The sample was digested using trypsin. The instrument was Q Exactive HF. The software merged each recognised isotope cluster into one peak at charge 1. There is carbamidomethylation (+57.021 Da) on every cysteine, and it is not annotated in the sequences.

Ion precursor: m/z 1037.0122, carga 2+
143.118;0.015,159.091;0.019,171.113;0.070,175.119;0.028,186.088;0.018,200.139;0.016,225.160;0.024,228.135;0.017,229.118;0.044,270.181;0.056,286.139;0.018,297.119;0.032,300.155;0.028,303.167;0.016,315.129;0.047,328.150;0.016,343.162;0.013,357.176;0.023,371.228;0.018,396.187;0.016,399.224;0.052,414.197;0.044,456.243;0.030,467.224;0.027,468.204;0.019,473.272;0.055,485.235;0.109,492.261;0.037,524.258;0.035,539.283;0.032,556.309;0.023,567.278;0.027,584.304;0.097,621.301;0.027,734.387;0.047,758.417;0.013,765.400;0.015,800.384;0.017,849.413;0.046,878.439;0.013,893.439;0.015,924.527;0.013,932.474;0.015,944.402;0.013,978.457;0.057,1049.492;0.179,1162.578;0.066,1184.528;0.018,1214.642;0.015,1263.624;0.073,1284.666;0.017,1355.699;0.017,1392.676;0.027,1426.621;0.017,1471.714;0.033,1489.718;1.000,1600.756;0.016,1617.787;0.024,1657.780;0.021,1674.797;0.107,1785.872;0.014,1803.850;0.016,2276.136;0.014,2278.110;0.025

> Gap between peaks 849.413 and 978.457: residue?
Observed 129.044, residue mass 129.043, matched to glutamate (E).

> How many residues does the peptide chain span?
19 residues in total.

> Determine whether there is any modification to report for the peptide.
No, none to report.

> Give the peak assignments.
| m/z | ion |
|---|---|
| 143.118 | a2+ |
| 171.113 | b2+ |
| 175.119 | y1+ |
| 186.088 | internal GQ |
| 229.118 | internal VE |
| 270.181 | b3+ |
| 286.139 | internal VEG |
| 297.119 | internal EGQ-H2O |
| 300.155 | internal AVE |
| 315.129 | internal EGQ |
| 328.150 | internal PET |
| 357.176 | internal AVEG |
| 371.228 | a4+ |
| 399.224 | b4+ |
| 414.197 | internal VEGQ |
| 456.243 | b5+ |
| 492.261 | y4+ |
| 556.309 | a6+ |
| 567.278 | b6-NH3+ |
| 584.304 | b6+ |
| 621.301 | y5+ |
| 734.387 | y6+ |
| 800.384 | y14-H2O++ |
| 849.413 | y7+ |
| 893.439 | b9-H2O+ |
| 978.457 | y8+ |
| 1049.492 | y9+ |
| 1162.578 | y10+ |
| 1263.624 | y11+ |
| 1392.676 | y12+ |
| 1471.714 | y13-H2O+ |
| 1489.718 | y13+ |
| 1600.756 | y14-NH3+ |
| 1617.787 | y14+ |
| 1657.780 | y15-NH3+ |
| 1674.797 | y15+ |
| 1803.850 | y16+ |

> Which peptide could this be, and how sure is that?
VAVEGQPETIAEDIESMVR (99%)

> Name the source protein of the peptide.
Phragmoplastin DRP1E (DRP1E, Q9FNX5), residues 155 to 173 (other genes whose proteins hold it: 2).

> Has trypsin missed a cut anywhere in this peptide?
Count: 0.

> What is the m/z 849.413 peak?
Assignment for m/z 849.413: y7+, i.e. the last 7 residues (DIESMVR), charge 1+.